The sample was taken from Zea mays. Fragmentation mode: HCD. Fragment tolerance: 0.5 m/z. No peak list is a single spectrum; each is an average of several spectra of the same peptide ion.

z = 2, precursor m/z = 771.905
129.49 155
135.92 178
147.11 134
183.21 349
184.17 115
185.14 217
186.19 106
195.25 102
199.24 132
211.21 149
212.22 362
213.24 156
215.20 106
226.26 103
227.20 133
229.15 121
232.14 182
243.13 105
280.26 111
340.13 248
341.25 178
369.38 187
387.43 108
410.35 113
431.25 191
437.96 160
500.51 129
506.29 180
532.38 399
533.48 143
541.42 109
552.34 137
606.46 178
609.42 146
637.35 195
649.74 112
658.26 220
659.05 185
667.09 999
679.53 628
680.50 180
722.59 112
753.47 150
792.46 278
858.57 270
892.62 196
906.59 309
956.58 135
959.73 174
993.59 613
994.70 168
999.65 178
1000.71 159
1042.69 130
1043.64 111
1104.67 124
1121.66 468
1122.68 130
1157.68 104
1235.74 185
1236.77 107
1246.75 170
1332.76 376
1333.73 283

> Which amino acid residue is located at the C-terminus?
R, arginine.

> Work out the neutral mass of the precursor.
1541.795 Da = 2 × (m/z − 1.00728).

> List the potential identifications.
PLPNQSNIFTAQGR
Confidence: 0.99
Alternative assignments: none

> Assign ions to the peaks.
183.21 a2, 211.21 b2, 215.20 y2-NH3, 232.14 y2, 280.26 a3, 431.25 y4, 532.38 y5, 533.48 y5 13C, 609.42 a6, 637.35 b6, 667.09 y12(2+), 679.53 y6, 680.50 y6 13C, 792.46 y7, 906.59 y8, 993.59 y9, 994.70 y9 13C, 1121.66 y10, 1122.68 y10 13C, 1235.74 y11, 1236.77 y11 13C, 1332.76 y12, 1333.73 y12 13C

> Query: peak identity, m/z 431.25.
The ion y4 accounts for m/z 431.25: the last 4 residues (AQGR), charge 1+.

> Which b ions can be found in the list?
b2 and b6.

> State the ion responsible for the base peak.
The ion at m/z 667.09 is y12(2+), corresponding to the last 12 residues (PNQSNIFTAQGR), charge 2+.